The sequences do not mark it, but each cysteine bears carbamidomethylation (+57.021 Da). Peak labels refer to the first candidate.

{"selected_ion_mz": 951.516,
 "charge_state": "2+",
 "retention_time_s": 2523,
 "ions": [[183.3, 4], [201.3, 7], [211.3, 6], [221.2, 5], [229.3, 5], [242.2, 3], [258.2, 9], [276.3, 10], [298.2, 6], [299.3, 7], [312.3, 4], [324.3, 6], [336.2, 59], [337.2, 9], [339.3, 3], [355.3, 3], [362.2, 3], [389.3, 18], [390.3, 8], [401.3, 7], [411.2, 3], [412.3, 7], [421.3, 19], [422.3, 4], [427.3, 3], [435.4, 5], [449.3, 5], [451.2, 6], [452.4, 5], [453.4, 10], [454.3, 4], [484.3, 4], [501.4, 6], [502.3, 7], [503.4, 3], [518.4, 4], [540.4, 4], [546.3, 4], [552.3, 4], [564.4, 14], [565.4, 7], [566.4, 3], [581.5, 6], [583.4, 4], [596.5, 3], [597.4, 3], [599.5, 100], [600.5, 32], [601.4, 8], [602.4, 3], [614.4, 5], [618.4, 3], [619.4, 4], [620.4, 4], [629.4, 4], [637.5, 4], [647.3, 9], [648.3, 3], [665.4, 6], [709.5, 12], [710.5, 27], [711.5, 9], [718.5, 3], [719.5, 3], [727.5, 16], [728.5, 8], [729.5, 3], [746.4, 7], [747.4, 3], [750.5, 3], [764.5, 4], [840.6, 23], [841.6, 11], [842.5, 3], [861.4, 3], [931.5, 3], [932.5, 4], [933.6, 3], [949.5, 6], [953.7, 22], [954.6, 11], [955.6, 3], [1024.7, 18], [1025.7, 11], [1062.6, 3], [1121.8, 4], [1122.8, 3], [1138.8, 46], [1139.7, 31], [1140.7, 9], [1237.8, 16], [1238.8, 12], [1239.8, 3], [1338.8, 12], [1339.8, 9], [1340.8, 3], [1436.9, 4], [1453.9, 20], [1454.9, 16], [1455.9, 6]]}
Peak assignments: y2 (276.3) | y3 (389.3) | y4 (502.3) | y5 (599.5) | y6 (727.5) | y7 (840.6) | y8 (953.7) | y9 (1024.7) | y10 (1138.8) | y11 (1237.8) | y12 (1338.8) | y13 (1453.9) | b2 (221.2) | b3 (336.2) | b4 (449.3) | b5 (564.4) | b6 (665.4) | b7 (764.5) | b9 (949.5) | b10 (1062.6) | y2-H2O (258.2) | y4-H2O (484.3) | y5-H2O (581.5) | y6-H2O (709.5) | y6-NH3 (710.5) | y10-NH3 (1121.8) | y13-NH3 (1436.9) | b5-H2O (546.3) | b6-H2O (647.3) | b7-H2O (746.4) | b8-NH3 (861.4) | b9-H2O (931.5) | b9-NH3 (932.5) | a4 (421.3) | a6 (637.5) | b5 13C (565.4) | y5 13C (600.5) | b6-H2O 13C (648.3) | y6-NH3 13C (711.5) | y6 13C (728.5) | b9-NH3 13C (933.6) | y8 13C (954.6) | y9 13C (1025.7) | y10-NH3 13C (1122.8) | y10 13C (1139.7) | y11 13C (1238.8) | y12 13C (1339.8) | y13 13C (1454.9)
Peptide call: YGDIDTVNALLQPIIEK, 0.99
Modified residues: none
Molecular formula: C86H140N20O28
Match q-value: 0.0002
Precursor neutral mass: 1901.017 Da
Order not fixed by the main ion series: Y1-G2, E16-K17

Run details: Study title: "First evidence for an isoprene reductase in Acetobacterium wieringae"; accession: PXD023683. Conditions of this sample: organism: enrichment culture (Acetobacterium wieringae and Comamonas sp.); material: cells; medium: H2/bicarbonate minimal medium; treatment: isoprene; time: 10 days. The digesting enzyme was trypsin. Fragment spectra were generated by HCD and measured on Orbitrap Fusion Lumos. Fragment m/z values are accurate only to about 0.5.